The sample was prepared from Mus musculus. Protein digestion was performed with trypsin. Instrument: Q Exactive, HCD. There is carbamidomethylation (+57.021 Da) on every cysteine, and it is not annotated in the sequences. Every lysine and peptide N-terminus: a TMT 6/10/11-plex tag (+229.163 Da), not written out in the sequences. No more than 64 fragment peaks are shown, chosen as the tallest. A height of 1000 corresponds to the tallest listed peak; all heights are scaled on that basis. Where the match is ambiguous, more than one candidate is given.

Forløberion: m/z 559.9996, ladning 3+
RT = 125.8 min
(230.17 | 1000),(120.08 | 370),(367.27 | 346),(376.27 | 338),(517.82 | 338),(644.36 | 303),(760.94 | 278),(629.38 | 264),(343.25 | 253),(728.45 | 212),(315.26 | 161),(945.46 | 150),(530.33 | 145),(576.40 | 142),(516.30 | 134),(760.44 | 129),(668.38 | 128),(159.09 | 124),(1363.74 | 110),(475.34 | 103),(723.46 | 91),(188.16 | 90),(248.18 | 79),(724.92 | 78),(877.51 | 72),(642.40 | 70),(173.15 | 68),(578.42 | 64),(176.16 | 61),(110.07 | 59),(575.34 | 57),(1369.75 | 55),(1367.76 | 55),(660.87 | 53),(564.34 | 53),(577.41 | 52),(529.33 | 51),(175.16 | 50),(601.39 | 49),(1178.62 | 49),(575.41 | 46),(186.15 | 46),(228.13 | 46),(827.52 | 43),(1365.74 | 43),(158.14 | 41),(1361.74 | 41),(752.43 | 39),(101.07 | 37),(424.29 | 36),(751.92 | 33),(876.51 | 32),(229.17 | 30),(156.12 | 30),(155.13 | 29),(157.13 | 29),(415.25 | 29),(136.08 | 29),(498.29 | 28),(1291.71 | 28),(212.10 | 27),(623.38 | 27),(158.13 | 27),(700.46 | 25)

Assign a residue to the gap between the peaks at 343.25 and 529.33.
Here the gap is 186.08, a match for tryptophan (W) with its residue mass of 186.08.

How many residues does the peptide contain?
It has 7 residues.

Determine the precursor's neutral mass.
1676.977 Da. Working: subtract the proton mass 1.00728 from the m/z, then multiply by 3.

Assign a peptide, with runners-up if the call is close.
  LWDWDKK (0.98)

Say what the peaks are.
Imm-W: 159.09
cleaved tag: 230.17
a1: 315.26
b1: 343.25
y2^2+: 367.27
y1: 376.27
y4^2+: 517.82
b2: 529.33
y5^2+: 575.34
b3: 644.36
y6^2+: 668.38
b5: 945.46

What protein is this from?
Coatomer subunit beta' (Copb2, O55029), residues 125 to 131.